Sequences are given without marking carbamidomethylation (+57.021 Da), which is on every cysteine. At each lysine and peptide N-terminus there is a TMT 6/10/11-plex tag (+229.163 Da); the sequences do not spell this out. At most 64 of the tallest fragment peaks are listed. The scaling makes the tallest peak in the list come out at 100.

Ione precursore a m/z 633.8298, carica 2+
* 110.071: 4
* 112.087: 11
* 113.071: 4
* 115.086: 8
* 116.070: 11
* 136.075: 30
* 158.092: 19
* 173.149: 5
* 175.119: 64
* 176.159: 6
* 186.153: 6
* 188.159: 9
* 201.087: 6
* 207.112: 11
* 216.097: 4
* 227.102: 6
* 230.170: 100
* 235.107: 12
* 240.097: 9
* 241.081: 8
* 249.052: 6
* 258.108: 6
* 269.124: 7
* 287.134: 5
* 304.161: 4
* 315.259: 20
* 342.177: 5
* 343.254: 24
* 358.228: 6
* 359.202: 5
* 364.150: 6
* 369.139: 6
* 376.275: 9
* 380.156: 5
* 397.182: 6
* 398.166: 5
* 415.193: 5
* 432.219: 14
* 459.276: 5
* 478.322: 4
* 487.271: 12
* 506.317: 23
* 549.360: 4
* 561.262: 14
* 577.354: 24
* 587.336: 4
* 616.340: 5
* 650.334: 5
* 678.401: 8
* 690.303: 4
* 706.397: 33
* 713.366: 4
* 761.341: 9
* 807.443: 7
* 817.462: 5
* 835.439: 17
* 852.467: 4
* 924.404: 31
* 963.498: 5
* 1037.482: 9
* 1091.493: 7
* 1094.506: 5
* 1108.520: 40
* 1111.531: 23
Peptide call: IYAEEQER (99%)
Modified residues: only the fixed ones; Chemical formula: C52[13C]4H88N13[15N]O19; Theoretical neutral mass: 1265.6455 Da; Precursor error: -0.3 ppm; Explained intensity: 67%; Protein: Glutactin (Glt, P33438); Taxon: Drosophila melanogaster; Residues the ladder does not order: none
Interpreted peaks:
ion	m/z
R-17 immonium	112.09
Y immonium	136.08
y1-17	158.09
y1	175.12
AE internal	201.09
YA-28 internal	207.11
cleaved tag	230.17
YA internal	235.11
EQ-18 internal	240.10
EQ internal	258.11
y2-17	287.13
y2	304.16
a1	315.26
b1	343.25
YAE internal	364.15
y3-17	415.19
y3	432.22
a2	478.32
b2	506.32
a3	549.36
y4	561.26
b3	577.35
a4	678.40
y5	690.30
b4	706.40
y6	761.34
a5	807.44
b5	835.44
y7	924.40
b6	963.50

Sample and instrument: The sample originates from Drosophila melanogaster. Sample details: material: embryos; time: 18-24 h after egg laying; extract: anti-HA immunoprecipitation; mixed conditions: BRWD3-HA IP and Oregon-R control IP, 3 replicates each. Cleaved with trypsin. The instrument was Orbitrap Fusion, and the fragmentation method was HCD.